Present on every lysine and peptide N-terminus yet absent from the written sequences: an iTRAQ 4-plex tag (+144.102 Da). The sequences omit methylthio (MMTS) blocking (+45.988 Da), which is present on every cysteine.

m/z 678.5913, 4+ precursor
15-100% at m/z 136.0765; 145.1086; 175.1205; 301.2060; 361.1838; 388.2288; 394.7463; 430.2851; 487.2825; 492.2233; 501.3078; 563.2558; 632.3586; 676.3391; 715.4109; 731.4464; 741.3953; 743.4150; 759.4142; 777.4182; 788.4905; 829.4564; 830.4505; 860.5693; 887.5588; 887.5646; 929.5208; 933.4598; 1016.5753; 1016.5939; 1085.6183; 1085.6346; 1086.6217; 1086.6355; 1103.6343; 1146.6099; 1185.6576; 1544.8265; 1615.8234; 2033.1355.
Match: TDMAIAGEYAGLPNDRDAAIAIYR
ID confidence: 90%
Molecular formula: C115[13C]3H187N32[15N]O38S | Calculated mass: 2710.3506 Da | Precursor mass error: -5.4 ppm | Backbone bonds with an ion: 8 of 23 | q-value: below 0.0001 | Species: Acidithiobacillus ferrooxidans | Measured neutral mass: 2710.336 Da
Peak assignments: 136.0765 = imm Y, 145.1086 = cleaved tag, 175.1205 = y1, 361.1838 = b2, 492.2233 = b3, 563.2558 = b4, 676.3391 = b5, 933.4598 = b8, 1146.6099 = y10-NH3, 1544.8265 = y14, 1615.8234 = y15

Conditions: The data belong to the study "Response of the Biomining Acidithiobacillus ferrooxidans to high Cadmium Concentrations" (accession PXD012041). The sample analysed here came from Acidithiobacillus ferrooxidans ATCC 53993. Recorded for this sample: strain: ATCC 53993; material: cells; itraq mix: control (114), adapted to 100 mM CdSO4 (115), 60 min shock in 75 mM CdSO4 (116). Proteins were digested with trypsin. Run on TripleTOF 5600.